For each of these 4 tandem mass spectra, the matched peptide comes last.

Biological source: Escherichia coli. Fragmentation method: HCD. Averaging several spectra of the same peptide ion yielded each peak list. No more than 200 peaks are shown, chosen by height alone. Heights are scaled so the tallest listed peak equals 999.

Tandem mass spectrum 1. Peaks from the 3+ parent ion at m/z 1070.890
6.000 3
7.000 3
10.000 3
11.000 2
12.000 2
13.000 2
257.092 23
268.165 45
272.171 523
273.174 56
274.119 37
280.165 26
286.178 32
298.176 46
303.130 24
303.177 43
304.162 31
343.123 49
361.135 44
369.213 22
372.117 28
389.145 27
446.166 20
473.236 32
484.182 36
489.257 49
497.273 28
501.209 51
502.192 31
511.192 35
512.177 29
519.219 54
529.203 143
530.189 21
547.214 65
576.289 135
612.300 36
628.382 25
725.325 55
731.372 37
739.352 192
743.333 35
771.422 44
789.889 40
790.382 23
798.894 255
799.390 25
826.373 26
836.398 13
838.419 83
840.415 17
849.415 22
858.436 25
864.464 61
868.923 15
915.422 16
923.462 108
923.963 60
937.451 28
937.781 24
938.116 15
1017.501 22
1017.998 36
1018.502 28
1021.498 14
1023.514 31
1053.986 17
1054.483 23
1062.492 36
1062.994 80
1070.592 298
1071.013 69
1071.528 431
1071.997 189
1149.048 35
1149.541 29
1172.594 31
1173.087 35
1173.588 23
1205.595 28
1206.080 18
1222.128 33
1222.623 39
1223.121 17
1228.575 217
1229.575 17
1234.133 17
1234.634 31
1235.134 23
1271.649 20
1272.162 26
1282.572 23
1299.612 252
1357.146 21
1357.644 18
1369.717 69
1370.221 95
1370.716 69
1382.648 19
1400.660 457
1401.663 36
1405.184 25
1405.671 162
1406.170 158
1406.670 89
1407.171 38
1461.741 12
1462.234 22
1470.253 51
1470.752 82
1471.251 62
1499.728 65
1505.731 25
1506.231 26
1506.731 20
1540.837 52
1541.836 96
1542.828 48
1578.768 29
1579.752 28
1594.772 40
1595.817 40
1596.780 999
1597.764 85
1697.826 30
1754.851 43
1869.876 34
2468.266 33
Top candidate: AVTNSPVVVALDYHNRDDALAFVDKIDPR
Reliability: 90%
Modified residues: none
Formula: C142H224N40O45
Protein's organism: Escherichia coli
Residues the ladder does not order: A1-S5, P6-V7, A10-V23, K25-D27, P28-R29
Fragment annotation: 272.171: y2; 628.382: y5; 1172.594: y20(2+); 1222.128: y21(2+); 1271.649: y22(2+); 1369.717: y24(2+); 473.236: b5; 2468.266: b23; 1234.634: b23(2+); 1470.253: b27(2+); 1461.741: b27-NH3(2+); 273.174: y2 13C; 1173.087: y20(2+) 13C; 1173.588: y20(2+) 13C2; 1222.623: y21(2+) 13C; 1223.121: y21(2+) 13C2; 1235.134: b23(2+) 13C; 1272.162: y22(2+) 13C; 1370.221: y24(2+) 13C; 1370.716: y24(2+) 13C2; 1462.234: b27-NH3(2+) 13C; 1470.752: b27(2+) 13C; 1471.251: b27(2+) 13C2

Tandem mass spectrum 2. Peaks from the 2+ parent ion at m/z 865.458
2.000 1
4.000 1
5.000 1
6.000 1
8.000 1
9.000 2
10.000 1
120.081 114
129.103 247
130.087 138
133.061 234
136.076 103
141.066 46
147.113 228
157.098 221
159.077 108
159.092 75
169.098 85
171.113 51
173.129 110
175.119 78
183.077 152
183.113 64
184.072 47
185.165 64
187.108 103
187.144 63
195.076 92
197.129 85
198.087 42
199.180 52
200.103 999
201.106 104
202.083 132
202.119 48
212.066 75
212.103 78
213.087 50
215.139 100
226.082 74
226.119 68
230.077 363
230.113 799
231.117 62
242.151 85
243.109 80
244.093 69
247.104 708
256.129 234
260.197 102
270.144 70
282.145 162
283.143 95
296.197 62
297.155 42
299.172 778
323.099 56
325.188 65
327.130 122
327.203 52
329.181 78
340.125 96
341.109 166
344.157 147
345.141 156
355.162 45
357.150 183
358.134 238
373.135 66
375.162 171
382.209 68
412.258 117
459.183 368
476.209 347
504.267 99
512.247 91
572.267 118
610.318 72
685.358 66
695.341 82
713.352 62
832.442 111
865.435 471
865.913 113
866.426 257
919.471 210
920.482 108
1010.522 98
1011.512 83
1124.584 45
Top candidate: AQVINTNSLSLITQNN
Reliability: 90%
Modified residues: none
Formula: C72H124N22O27
Protein's organism: Escherichia coli
Residues the ladder does not order: A1-Q2, N5-I12
Fragment annotation: 133.061: y1; 247.104: y2; 375.162: y3; 476.209: y4; 200.103: b2; 299.172: b3; 412.258: b4; 230.077: y2-NH3; 357.150: y3-H2O; 358.134: y3-NH3; 459.183: y4-NH3; 572.267: y5-NH3; 685.358: y6-NH3; 183.077: b2-NH3; 282.145: b3-NH3; 610.318: b6-NH3; 1010.522: b10-H2O; 1011.512: b10-NH3; 184.072: int(NS-H2O); 187.144: int(IT-CO); 197.129: int(IT-H2O); 202.083: int(NS); 202.119: int(TQ-CO); 212.103: int(TQ-H2O); 215.139: int(IT); 230.113: int(TQ); 243.109: int(QN); 327.203: int(VIN); 329.181: int(INT); 344.157: int(TQN); 201.106: b2 13C; 231.117: int(TQ) 13C

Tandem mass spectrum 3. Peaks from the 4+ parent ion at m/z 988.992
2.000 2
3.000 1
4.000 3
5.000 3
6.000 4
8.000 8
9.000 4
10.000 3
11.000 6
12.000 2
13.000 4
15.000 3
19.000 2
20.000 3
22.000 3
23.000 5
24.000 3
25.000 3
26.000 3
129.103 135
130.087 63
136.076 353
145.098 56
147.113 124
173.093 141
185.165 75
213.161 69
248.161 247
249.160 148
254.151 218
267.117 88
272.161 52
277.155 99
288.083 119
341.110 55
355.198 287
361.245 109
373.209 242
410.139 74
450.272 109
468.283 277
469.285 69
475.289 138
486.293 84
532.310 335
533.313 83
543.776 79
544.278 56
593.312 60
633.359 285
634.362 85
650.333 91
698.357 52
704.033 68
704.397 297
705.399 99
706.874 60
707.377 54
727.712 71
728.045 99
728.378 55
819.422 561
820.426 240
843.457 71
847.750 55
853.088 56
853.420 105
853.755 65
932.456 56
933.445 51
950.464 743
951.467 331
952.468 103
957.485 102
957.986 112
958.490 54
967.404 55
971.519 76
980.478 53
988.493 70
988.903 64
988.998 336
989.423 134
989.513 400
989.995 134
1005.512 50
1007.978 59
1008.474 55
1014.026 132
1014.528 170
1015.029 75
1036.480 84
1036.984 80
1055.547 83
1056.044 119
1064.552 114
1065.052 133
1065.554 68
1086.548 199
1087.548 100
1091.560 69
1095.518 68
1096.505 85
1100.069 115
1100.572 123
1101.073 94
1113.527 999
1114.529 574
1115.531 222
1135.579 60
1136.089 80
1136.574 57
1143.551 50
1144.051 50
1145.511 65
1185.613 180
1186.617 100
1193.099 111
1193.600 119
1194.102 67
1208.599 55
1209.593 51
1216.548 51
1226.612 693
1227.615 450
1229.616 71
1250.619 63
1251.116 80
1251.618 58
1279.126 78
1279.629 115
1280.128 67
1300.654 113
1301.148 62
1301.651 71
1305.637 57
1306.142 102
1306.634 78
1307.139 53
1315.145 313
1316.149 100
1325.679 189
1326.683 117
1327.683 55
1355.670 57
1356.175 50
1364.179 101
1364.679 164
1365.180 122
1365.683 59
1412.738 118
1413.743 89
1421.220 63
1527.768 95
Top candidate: ATVTIGGKDQDVNIDKSGNLTAADDGAVLYMDATGNLTK
Reliability: 99%
Modified residues: none
Formula: C166H274N46O63S
Residues the ladder does not order: A1-T2, G6-D9, K16-N19
Fragment annotation: 147.113: y1; 248.161: y2; 361.245: y3; 475.289: y4; 532.310: y5; 633.359: y6; 704.397: y7; 819.422: y8; 950.464: y9; 1113.527: y10; 1226.612: y11; 1325.679: y12; 847.750: y25(3+); 173.093: b2; 272.161: b3; 373.209: b4; 486.293: b5; 843.457: b9; 971.519: b10; 1086.548: b11; 543.776: b11(2+); 1185.613: b12; 593.312: b12(2+); 650.333: b13(2+); 1412.738: b14; 706.874: b14(2+); 1527.768: b15; 957.485: b19(2+); 1014.026: b20(2+); 1064.552: b21(2+); 1100.069: b22(2+); 1135.579: b23(2+); 1193.099: b24(2+); 1250.619: b25(2+); 1279.126: b26(2+); 853.088: b26(3+); 1364.179: b28(2+); 129.103: y1-H2O; 130.087: y1-NH3; 932.456: y9-H2O; 933.445: y9-NH3; 1095.518: y10-H2O; 1096.505: y10-NH3; 1208.599: y11-H2O; 254.151: b3-H2O; 355.198: b4-H2O; 468.283: b5-H2O; 698.357: b14-NH3(2+); 1005.512: b20-NH3(2+); 1055.547: b21-H2O(2+); 1056.044: b21-NH3(2+); 1091.560: b22-NH3(2+); 1305.637: b27-H2O(2+); 1306.142: b27-NH3(2+); 1355.670: b28-NH3(2+); 145.098: a2; 988.998: parent(4+); 185.165: int(VL-CO); 213.161: int(VL); 249.160: int(LY-CO); 277.155: int(LY); 288.083: int(DDG); 410.139: int(YMD); 136.076: immonium Y; 469.285: b5-H2O 13C; 533.313: y5 13C; 544.278: b11(2+) 13C; 634.362: y6 13C; 705.399: y7 13C; 707.377: b14(2+) 13C; 820.426: y8 13C; 853.420: b26(3+) 13C; 853.755: b26(3+) 13C2; 951.467: y9 13C; 952.468: y9 13C2; 957.986: b19(2+) 13C; 958.490: b19(2+) 13C2; 1014.528: b20(2+) 13C; 1015.029: b20(2+) 13C2; 1065.052: b21(2+) 13C; 1065.554: b21(2+) 13C2; 1087.548: b11 13C; 1100.572: b22(2+) 13C; 1101.073: b22(2+) 13C2; 1114.529: y10 13C; 1115.531: y10 13C2; 1136.089: b23(2+) 13C; 1136.574: b23(2+) 13C2; 1186.617: b12 13C; 1193.600: b24(2+) 13C; 1194.102: b24(2+) 13C2; 1209.593: y11-H2O 13C; 1227.615: y11 13C; 1251.116: b25(2+) 13C; 1251.618: b25(2+) 13C2; 1279.629: b26(2+) 13C; 1280.128: b26(2+) 13C2; 1306.634: b27-NH3(2+) 13C; 1307.139: b27-NH3(2+) 13C2; 1326.683: y12 13C; 1327.683: y12 13C2; 1356.175: b28-NH3(2+) 13C; 1364.679: b28(2+) 13C; 1365.180: b28(2+) 13C2; 1365.683: b28(2+) 13C3; 1413.743: b14 13C

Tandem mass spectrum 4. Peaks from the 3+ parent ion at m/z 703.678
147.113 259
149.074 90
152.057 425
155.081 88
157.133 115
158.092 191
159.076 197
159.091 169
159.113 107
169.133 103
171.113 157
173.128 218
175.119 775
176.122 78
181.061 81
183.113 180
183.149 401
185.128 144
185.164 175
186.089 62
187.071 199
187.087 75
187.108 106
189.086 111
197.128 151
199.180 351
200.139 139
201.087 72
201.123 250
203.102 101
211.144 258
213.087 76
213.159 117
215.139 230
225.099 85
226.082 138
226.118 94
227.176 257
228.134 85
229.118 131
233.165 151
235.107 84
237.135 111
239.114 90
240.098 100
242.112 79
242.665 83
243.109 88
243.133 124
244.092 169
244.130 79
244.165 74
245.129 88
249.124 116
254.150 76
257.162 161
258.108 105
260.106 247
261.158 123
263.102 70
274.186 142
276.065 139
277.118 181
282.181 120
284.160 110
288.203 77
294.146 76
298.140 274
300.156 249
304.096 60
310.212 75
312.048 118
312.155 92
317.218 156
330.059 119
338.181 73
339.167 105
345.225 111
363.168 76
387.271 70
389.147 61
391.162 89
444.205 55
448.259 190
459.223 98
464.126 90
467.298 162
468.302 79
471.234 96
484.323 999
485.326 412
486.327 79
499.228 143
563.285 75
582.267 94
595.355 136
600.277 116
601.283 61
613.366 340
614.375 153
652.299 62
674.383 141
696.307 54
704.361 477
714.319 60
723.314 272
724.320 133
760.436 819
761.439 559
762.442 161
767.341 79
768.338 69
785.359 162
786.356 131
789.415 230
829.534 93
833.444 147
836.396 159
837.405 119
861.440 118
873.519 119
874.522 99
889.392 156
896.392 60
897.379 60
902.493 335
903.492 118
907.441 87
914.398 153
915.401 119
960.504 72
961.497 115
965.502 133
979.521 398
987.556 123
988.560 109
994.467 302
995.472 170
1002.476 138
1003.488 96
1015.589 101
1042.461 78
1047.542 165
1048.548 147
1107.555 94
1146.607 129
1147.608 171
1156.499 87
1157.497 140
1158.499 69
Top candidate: ASTEDKEQLISAIC[+57.0215]DMGIK
Reliability: 90%
Modified residues: carbamidomethylation on C14
Formula: C87H149N23O33S2
Residues the ladder does not order: A1-S2, T3-Q8, G17-I18
Fragment annotation: 147.113: y1; 317.218: y3; 159.113: y3(2+); 448.259: y4; 563.285: y5; 723.314: y6; 836.396: y7; 907.441: y8; 994.467: y9; 1107.555: y10; 159.076: b2; 889.392: b8; 1002.476: b9; 242.112: b3-H2O; 724.320: y6 13C; 837.405: y7 13C; 995.472: y9 13C; 1003.488: b9 13C